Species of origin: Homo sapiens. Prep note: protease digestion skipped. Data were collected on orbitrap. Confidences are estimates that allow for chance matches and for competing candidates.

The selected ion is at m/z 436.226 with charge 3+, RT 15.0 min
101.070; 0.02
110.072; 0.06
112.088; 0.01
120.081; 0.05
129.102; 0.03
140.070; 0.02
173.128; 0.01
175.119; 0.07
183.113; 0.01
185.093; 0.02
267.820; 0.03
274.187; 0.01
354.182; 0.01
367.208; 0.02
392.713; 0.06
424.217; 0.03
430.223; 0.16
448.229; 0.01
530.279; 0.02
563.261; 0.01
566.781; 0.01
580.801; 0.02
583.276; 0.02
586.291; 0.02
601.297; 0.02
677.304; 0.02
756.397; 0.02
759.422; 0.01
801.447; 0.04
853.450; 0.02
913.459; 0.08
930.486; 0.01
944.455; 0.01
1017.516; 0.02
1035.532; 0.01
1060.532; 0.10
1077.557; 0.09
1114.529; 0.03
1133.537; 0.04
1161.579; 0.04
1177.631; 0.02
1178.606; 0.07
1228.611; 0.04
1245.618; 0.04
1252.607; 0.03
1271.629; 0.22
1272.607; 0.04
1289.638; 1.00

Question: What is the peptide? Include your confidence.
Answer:
* QTFEGRQRER	99%

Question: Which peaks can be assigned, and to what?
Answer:
101.07	a1
112.09	Imm-R-17
120.08	Imm-F
175.12	y1
392.71	y6-17^2+
430.22	p-18^3+
530.28	y8-18^2+
566.78	b9^2+
580.80	y9-18^2+
801.45	y6
913.46	y7-17
930.49	y7
1060.53	y8-17
1077.56	y8
1161.58	y9-17
1178.61	y9

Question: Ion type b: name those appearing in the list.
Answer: b9.

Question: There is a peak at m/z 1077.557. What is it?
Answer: At m/z 1077.557: y8, corresponding to the last 8 residues (FEGRQRER), charge 1+.